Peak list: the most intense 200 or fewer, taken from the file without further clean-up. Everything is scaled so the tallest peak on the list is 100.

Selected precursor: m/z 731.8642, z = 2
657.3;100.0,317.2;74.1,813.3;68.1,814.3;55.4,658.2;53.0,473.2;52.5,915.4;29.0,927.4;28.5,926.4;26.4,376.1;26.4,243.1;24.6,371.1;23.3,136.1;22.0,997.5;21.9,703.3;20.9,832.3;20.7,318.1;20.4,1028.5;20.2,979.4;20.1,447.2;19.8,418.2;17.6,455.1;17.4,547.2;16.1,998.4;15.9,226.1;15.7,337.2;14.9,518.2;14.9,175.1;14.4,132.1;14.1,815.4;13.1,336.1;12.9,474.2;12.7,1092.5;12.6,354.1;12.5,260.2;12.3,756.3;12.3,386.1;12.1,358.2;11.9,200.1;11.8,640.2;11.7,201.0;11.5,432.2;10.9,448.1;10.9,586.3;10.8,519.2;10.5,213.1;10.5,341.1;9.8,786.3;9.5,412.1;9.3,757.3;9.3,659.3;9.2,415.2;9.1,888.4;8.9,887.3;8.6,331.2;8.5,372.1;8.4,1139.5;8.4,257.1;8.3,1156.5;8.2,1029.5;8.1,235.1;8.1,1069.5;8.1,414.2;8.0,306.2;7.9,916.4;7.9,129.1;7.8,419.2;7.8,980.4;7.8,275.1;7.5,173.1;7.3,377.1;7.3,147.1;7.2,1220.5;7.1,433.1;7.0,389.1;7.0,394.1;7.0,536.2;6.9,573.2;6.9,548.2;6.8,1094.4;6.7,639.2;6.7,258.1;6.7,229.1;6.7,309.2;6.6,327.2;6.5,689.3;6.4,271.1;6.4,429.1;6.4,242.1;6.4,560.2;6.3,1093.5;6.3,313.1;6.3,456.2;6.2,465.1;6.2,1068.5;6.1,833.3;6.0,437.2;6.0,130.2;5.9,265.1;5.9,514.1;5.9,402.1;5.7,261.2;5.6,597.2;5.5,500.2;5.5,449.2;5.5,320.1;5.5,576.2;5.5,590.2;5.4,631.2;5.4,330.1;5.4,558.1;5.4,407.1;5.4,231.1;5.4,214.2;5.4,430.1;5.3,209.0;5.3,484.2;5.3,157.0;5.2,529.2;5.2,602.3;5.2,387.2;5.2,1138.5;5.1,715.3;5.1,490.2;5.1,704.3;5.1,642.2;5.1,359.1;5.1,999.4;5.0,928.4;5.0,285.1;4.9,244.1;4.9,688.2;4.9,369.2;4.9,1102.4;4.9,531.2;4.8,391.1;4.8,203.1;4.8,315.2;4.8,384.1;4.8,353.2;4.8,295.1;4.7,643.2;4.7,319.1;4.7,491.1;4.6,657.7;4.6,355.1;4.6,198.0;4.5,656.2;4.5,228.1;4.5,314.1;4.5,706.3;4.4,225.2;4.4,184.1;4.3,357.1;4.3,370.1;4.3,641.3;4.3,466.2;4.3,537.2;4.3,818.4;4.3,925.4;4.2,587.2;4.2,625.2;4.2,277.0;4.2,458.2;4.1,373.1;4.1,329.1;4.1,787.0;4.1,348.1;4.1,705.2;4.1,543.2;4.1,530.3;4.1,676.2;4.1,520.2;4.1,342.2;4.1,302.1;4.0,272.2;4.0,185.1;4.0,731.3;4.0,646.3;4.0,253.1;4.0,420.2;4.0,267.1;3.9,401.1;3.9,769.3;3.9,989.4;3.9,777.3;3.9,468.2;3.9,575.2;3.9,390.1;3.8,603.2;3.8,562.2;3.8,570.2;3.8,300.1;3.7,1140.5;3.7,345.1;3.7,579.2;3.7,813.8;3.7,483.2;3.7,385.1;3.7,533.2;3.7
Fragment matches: b2 or y2-NH3 at 243.1, b3 at 371.1, y7 at 703.3, y8 at 832.3, y9 at 979.4, y4 at 418.2, y5 at 547.2, b2-NH3 at 226.1, y10 at 1092.5, b3-NH3 at 354.1, y2 at 260.2, a8 at 888.4, y3 at 331.2, b3 isotope at 372.1, y1-H2O at 129.1, y9 isotope at 980.4, y1 at 147.1, y11 at 1220.5, y5 isotope at 548.2, y2-H2O at 242.1, y10 isotope at 1093.5, y3-H2O at 313.1, y8 isotope at 833.3, b5 at 631.2, b4 at 484.2, y5-H2O at 529.2, y7 isotope at 704.3, b3-H2O at 353.2, y6 at 646.3
Ranking:
* NQQIM[Oxidation]EGVESALK, 99%
Precursor mass error: +0.3 ppm
Share of listed intensity explained: 16%
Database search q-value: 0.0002
From protein: DUF4231 domain-containing protein (Tery_0373, Q119I2)
Protein positions: 114-126
Measured neutral mass: 1461.714 Da
Order not shown by the fragments: N1-Q2

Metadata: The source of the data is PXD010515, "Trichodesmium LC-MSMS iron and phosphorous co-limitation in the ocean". The sample originates from Trichodesmium erythraeum IMS101. For digestion, trypsin was used. Analysis was carried out on Orbitrap Fusion. MS2 resolution: low (0.5 m/z tolerance).